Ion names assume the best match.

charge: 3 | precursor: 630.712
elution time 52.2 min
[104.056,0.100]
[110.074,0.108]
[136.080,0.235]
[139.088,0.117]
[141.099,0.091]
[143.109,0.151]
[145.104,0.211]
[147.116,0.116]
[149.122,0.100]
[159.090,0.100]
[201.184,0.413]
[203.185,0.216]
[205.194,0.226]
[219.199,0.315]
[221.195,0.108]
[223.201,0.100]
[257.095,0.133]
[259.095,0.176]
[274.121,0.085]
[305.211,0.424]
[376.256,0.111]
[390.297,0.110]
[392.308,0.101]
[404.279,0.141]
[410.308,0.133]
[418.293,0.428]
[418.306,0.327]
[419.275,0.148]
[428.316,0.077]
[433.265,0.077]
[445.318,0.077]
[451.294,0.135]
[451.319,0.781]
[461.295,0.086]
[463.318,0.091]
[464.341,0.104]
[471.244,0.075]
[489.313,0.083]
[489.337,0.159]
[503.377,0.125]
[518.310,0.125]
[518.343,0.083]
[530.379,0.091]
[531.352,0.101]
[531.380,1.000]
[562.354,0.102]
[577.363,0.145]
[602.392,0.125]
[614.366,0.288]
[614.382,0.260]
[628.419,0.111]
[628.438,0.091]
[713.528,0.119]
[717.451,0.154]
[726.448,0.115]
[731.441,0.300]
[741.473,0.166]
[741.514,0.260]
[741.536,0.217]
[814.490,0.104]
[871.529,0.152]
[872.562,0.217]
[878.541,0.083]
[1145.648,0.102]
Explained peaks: imm(M) 104.056 | whole tag 305.211 | a1 390.297 | b1 418.293 | y1 451.319 | a2 503.377 | b2 531.380 | y2 614.382 | b3 628.438 | a4 713.528 | b4 741.514 | y4 814.490 | y5 871.529 | b5 872.562 | b8-H2O 1145.648
First choice: [iTRAQ8plex]-ILPIMFGSLYK[iTRAQ8plex]
P(correct): 99%
Modifications: an iTRAQ 8-plex tag on the N-terminus and an iTRAQ 8-plex tag on K11
Cleavages seen: 9 of 10
Residues the ladder does not order: S8-L9

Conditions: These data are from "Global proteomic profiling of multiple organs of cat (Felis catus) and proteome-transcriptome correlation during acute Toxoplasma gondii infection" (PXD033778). Organism(s): Felis catus. Tissue lysed in urea/thiourea, trypsin digestion, 8-plex iTRAQ labelling, SCX into 20 fractions, nanoLC on C18, TripleTOF 5600 data-dependent acquisition. Digestion of the proteins employed trypsin. The experiment used TripleTOF 5600 as its mass spectrometer.